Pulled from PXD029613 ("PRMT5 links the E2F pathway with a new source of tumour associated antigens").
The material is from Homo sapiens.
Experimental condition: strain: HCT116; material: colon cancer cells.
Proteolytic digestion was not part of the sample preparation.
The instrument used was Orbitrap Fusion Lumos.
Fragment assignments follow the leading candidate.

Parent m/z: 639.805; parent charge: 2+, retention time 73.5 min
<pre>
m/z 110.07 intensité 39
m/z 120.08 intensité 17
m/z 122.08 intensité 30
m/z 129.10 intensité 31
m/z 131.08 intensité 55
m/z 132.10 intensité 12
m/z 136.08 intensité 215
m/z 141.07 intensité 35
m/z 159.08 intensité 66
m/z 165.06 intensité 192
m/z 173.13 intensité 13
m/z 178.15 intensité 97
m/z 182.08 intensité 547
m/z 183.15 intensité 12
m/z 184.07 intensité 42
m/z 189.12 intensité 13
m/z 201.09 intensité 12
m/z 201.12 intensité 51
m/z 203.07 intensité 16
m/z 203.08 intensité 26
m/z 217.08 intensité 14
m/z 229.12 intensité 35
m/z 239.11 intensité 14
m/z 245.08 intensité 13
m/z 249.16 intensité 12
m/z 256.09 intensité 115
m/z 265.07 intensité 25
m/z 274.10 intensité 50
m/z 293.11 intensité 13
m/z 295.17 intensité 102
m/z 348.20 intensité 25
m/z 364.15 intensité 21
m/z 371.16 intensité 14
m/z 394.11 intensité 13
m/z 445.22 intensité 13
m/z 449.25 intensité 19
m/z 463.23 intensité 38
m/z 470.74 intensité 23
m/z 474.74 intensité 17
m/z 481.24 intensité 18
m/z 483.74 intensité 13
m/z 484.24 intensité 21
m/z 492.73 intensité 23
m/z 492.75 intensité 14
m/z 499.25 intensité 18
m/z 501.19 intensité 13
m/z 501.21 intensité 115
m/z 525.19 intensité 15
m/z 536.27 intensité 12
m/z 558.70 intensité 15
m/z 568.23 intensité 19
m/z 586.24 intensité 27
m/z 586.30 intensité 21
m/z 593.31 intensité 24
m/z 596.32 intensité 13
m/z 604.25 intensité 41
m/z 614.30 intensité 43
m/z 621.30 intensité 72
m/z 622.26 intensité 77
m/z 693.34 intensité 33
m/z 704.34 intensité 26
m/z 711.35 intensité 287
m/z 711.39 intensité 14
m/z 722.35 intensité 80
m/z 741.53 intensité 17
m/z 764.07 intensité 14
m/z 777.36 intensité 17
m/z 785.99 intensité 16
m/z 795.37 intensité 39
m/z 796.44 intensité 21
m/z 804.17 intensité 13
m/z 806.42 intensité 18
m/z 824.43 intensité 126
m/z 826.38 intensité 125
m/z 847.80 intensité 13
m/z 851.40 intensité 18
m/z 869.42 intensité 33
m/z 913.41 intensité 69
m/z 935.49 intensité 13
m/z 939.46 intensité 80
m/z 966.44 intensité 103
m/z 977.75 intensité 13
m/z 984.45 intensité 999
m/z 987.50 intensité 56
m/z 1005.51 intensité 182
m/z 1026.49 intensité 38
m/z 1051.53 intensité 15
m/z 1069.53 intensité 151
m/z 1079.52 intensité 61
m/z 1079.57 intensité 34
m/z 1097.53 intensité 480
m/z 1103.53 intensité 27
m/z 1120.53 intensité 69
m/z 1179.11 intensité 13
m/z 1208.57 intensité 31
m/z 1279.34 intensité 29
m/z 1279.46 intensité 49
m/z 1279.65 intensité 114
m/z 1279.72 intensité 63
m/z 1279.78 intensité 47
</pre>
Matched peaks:
  182.08 y1 +Y
  295.17 y2 +L
  795.37 y6
  1005.51 y8 +PI
  1120.53 y9 +D
  159.08 b2 +AS
  274.10 b3 +D
  371.16 b4 +P
  484.24 b5 +I
  621.30 b6 +H
  722.35 b7 +T
  869.42 b8 +F
  984.45 b9 +D
  492.73 b9²⁺
  1097.53 b10 +L
  777.36 y6-H2O
  987.50 y8-H2O
  141.07 b2-H2O
  256.09 b3-H2O
  704.34 b7-H2O
  851.40 b8-H2O
  966.44 b9-H2O
  1079.52 b10-H2O
  131.08 a2
  593.31 a6
  1069.53 a10
  201.12 DL-CO internal
  203.07 SD internal
  229.12 DL internal
  239.11 HT internal
  348.20 PIH internal
  364.15 TFD internal
  449.25 PIHT internal
  463.23 DPIH internal
  501.21 HTFD internal
  596.32 PIHTF internal
  711.35 PIHTFD internal
  110.07 imm H
  120.08 imm F
  136.08 imm Y
Suggested sequence: ASDPIHTFDLY (prob. 99%)
Modifications: none
Theoretical neutral mass: 1277.5928 Da
Bond coverage: 9 of 10
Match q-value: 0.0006
Source protein: WD repeat-containing protein 81 (WDR81, Q562E7)
Location: 1868-1878
Species: Homo sapiens
Order not fixed by the main ion series: A1-S2